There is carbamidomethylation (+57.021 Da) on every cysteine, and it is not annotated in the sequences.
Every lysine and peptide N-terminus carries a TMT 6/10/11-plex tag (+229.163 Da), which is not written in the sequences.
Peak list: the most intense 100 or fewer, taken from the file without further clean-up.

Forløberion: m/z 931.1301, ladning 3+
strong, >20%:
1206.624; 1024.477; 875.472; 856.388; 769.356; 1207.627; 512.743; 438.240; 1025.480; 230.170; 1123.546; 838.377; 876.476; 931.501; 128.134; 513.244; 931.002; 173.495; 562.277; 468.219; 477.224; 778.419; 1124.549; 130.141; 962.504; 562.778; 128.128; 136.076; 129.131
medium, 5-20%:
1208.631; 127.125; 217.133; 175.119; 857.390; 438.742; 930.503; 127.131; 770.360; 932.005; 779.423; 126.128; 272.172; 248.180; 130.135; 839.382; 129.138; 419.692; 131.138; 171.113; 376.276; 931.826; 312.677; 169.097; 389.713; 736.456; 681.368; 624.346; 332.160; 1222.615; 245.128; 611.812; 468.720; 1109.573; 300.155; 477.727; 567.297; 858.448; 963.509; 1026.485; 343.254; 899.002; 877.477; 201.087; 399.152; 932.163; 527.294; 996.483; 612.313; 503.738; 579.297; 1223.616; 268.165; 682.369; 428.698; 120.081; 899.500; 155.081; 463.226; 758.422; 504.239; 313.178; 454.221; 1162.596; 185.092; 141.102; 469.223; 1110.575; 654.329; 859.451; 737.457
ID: SSYSDSPAVVAEYPFSPPGPPGTPR [secure, 99%]
PTMs: only the fixed ones
Molecular formula: C124[13C]4H188N29[15N]O40
Monoisotopic mass: 2790.3704 Da
Share of listed intensity explained: 72%
Order not shown by the fragments: S1-Y3, P7-A8, A11-Y13, P21-T23
What each peak is:
  120.081 Imm-F
  126.128 tag reporter
  127.125 tag reporter
  127.131 tag reporter
  128.128 tag reporter
  128.134 tag reporter
  129.131 tag reporter
  129.138 tag reporter
  130.135 tag reporter
  130.141 tag reporter
  131.138 tag reporter
  136.076 Imm-Y
  141.102 int PA-CO
  155.081 int PG
  169.097 int PA
  171.113 int AV
  175.119 y1
  185.092 int SP
  201.087 int AE
  217.133 int PF-CO
  230.170 whole tag
  245.128 int PF
  268.165 int PAV
  272.172 y2
  300.155 int VAE
  312.677 y6++
  313.178 y6++ iso1
  332.160 int PFS
  389.713 y8++
  438.240 y9++
  438.742 y9++ iso1
  527.294 y5
  567.297 b3
  624.346 y6
  654.329 b4
  681.368 y7
  682.369 y7 iso1
  769.356 b5
  770.360 b5 iso1
  778.419 y8
  779.423 y8 iso1
  838.377 b6-H2O
  839.382 b6-H2O iso1
  856.388 b6
  857.390 b6 iso1
  858.448 y9-NH3
  859.451 y9-NH3 iso1
  875.472 y9
  876.476 y9 iso1
  877.477 y9 iso2
  962.504 y10
  963.509 y10 iso1
  996.483 a8
  1024.477 b8
  1025.480 b8 iso1
  1026.485 b8 iso2
  1109.573 y11
  1110.575 y11 iso1
  1123.546 b9
  1124.549 b9 iso1
  1206.624 y12
  1207.627 y12 iso1
  1208.631 y12 iso2
  1222.615 b10
  1223.616 b10 iso1

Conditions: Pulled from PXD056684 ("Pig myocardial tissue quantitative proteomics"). The sample under study is from Sus scrofa domesticus. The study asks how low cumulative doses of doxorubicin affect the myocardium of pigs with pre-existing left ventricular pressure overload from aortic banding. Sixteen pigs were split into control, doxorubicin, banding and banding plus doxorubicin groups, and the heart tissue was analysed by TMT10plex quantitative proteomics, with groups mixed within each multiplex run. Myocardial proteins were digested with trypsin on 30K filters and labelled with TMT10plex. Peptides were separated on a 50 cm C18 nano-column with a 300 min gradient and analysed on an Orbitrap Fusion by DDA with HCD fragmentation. Sample details: strain: Large White; material: myocardial tissue. Digestion: trypsin. Instrument used: Orbitrap Fusion. Fragmentation used: HCD.